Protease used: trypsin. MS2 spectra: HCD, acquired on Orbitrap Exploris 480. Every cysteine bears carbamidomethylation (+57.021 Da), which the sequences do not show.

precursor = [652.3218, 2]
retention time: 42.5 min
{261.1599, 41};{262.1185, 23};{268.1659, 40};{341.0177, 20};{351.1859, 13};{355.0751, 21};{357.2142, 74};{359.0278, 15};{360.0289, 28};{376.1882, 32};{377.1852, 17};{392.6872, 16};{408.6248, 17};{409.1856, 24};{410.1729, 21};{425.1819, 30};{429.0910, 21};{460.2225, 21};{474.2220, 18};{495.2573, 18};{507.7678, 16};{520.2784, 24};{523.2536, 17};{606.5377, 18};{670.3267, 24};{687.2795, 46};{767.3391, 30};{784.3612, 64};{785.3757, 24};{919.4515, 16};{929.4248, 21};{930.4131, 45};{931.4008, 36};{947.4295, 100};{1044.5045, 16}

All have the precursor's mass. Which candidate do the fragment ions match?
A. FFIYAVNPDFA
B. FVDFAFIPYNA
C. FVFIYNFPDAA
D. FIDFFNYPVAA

D, peptide FIDFFNYPVAA. Matches among the b and y ions: 0 for A, 0 for B, 0 for C and 8 for D.

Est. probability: 0.99
Peak assignments: b2 (261.1599), int FN (262.1185), int PVA (268.1659), y4 (357.2142), b3 (376.1882), int FFN (409.1856), int DFF (410.1729), int FNY (425.1819), a4 (495.2573), y5 (520.2784), b4 (523.2536), b5 (670.3267), b6-NH3 (767.3391), b6 (784.3612), b7-H2O (929.4248), b7-NH3 (930.4131), b7 (947.4295)